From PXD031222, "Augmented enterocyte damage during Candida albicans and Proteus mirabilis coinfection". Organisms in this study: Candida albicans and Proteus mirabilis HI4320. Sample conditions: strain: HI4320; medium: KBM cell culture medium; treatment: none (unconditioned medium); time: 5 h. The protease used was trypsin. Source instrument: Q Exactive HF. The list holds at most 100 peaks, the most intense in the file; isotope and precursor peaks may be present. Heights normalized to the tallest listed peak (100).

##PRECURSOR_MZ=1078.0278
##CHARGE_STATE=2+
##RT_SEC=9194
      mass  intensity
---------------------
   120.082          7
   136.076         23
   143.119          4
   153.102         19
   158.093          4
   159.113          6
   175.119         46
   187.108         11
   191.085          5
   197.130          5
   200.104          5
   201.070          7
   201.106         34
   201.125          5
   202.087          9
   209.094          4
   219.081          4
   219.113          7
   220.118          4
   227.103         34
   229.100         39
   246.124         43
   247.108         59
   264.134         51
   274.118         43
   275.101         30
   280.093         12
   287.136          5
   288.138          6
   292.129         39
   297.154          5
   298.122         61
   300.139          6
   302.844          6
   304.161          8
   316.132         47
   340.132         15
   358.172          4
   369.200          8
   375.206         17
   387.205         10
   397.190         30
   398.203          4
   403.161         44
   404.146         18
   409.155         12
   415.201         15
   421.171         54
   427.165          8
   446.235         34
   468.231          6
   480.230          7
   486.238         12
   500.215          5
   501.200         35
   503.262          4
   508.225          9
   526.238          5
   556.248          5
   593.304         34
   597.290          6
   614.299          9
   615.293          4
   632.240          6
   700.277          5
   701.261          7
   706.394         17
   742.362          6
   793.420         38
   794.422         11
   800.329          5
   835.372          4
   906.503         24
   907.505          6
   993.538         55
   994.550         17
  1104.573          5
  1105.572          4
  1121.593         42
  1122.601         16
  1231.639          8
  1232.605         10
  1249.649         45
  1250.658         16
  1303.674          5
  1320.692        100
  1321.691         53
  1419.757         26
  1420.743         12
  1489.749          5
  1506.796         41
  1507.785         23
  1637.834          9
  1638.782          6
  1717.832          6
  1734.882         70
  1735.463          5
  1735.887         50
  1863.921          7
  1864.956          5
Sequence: QYEPMSVAQQSLSLFAAER (99%)
Molecular formula: C94H147N25O31S
Calculated mass: 2154.0416 Da
Error: -0.2 ppm
Explained intensity: 77%
Bond coverage: 16 of 18
Organism: Proteus mirabilis
Measured neutral mass: 2154.041 Da
Assignments: y12+ = 1320.692; y16+ = 1734.882; internal PMS-H2O = 298.122; y9+ = 993.538; b3+ = 421.171; y12+ M+1 = 1321.691; a2+ = 264.134; y16+ M+1 = 1735.887; internal PMS = 316.132; y1+ = 175.119; y11+ = 1249.649; b3-H2O+ = 403.161; b2-H2O+ = 274.118; y10+ = 1121.593; y14+ = 1506.796; b2+ = 292.129; internal PM = 229.100; y7+ = 793.420; b4-NH3+ = 501.200; internal EP = 227.103; y5+ = 593.304; internal PM-CO = 201.106; y4+ = 446.235; b2-NH3+ = 275.101; y13+ = 1419.757; y8+ = 906.503; immonium Y = 136.076; b3-NH3+ = 404.146; y6+ = 706.394; y11+ M+1 = 1250.658; y10+ M+1 = 1122.601; internal PMSV = 415.201; internal PMSVA = 486.238; internal SV = 187.108; y7+ M+1 = 794.422; y15+ = 1637.834; internal PMSVAQ = 614.299; y2+ = 304.161; y11-H2O+ = 1231.639; internal MS-H2O = 201.070; immonium F = 120.082; y17+ = 1863.921; internal FA = 219.113; internal SV-CO = 159.113; y8+ M+1 = 907.505; b5-NH3+ = 632.240; b4-H2O+ = 500.215; internal SL = 201.125; y12-NH3+ = 1303.674; y10-NH3+ = 1104.573; y2-NH3+ = 287.136; internal MS-CO = 191.085; internal AQ = 200.104; y10-NH3+ M+1 = 1105.572; internal EP-H2O = 209.094; internal MS = 219.081; y3-NH3+ = 358.172; b7+ = 835.372; y1-NH3+ = 158.093